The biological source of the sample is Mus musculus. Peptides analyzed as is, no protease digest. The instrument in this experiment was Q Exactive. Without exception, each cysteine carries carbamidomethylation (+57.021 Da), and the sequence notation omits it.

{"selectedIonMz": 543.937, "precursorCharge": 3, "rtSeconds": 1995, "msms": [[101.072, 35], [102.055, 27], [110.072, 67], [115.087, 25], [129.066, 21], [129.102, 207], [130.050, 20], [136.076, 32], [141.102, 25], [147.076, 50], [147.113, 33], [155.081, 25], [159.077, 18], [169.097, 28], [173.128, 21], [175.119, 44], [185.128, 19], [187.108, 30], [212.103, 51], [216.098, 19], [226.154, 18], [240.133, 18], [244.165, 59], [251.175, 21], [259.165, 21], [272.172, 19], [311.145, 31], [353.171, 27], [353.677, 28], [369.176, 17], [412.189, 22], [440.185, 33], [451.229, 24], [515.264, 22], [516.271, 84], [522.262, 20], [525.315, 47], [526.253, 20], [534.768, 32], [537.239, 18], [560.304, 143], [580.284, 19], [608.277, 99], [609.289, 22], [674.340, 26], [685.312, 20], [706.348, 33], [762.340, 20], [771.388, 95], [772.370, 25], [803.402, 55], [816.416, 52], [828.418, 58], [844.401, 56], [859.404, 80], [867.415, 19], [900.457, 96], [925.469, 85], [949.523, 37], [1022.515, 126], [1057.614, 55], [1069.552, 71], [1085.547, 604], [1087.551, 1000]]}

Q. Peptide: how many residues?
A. A total of 17 residues.

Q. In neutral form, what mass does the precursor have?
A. The expression (m/z − 1.00728) × 3 evaluates to 1628.789 Da.

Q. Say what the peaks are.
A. y1 = 147.113; y5 = 560.304; y6 = 674.340; y7 = 771.388; y8 = 828.418; y9 = 925.469; y10 = 1022.515; b5 = 440.185; b6 = 537.239; b7 = 608.277; b8(2+) = 353.171; b10 = 859.404; y1-H2O = 129.102; a2 = 147.076; a5 = 412.189; a7 = 580.284; int(SAG) = 216.098; Imm-Q = 101.072; Imm-H = 110.072

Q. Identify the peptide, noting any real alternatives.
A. SSAGHPAPPGPNPSQTK
Estimated confidence: 0.99

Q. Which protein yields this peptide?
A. Cyclin-G-associated kinase (Gak, Q99KY4), residues 1059 to 1075.

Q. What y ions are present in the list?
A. y1, y5, y6, y7, y8, y9 and y10.

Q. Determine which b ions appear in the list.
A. b5, b6, b7, b8 and b10.